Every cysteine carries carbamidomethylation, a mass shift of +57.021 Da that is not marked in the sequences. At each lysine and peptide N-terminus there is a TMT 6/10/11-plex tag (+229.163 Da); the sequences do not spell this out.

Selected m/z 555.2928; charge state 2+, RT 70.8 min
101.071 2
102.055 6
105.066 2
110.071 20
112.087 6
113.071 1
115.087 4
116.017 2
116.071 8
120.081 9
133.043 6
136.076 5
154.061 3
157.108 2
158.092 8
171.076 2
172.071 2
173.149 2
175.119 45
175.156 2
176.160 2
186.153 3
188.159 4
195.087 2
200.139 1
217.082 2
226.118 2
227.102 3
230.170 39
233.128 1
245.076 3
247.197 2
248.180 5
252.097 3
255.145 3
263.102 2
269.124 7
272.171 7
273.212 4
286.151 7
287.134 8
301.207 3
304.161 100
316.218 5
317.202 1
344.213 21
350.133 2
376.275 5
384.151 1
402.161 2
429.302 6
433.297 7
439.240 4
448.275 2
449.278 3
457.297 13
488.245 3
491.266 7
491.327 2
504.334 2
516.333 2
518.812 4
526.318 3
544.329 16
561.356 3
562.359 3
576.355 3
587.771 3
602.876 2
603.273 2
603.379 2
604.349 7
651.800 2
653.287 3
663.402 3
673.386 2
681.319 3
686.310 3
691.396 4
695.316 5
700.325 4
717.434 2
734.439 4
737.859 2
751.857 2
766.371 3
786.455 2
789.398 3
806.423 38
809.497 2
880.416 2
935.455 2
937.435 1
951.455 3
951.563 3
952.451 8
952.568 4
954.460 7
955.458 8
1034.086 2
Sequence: NLSFDER
Estimated probability: 0.99
Next best: none
Modified residues: only the fixed ones
Chemical formula: C45[13C]4H77N12[15N]O16
Monoisotopic mass: 1108.5716 Da
Bond coverage: 6 of 6
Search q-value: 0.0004
From protein: Ubiquitin carboxyl-terminal hydrolase 25 (Usp25, P57080)
Species: Mus musculus
Observed mass: 1108.571 Da
Residues the ladder does not order: none
Annotation: 304.161 = y2, 175.119 = y1, 230.170 = tag ion, 806.423 = b5, 344.213 = b1, 544.329 = b3, 457.297 = b2, 120.081 = imm(F), 158.092 = y1-NH3, 287.134 = y2-NH3, 286.151 = y2-H2O, 429.302 = a2, 112.087 = imm(R-NH3), 102.055 = imm(E), 316.218 = a1, 691.396 = b4, 663.402 = a4, 245.076 = int(DE), 526.318 = b3-H2O, 766.371 = y6, 789.398 = b5-NH3, 653.287 = y5, 402.161 = y3-NH3, 516.333 = a3, 217.082 = int(DE-CO), 673.386 = b4-H2O, 263.102 = int(FD), 157.108 = y1-H2O, 350.133 = int(SFD)

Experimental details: The biological source of the sample is Mus musculus. Sample conditions: material: primary lung fibroblasts; tmt channels: control, hypoosmotic, hyperosmotic, low temperature, high temperature (duplicates) mixed in one run. The sample was digested using trypsin. Note that the data were acquired on Q Exactive with HCD fragmentation.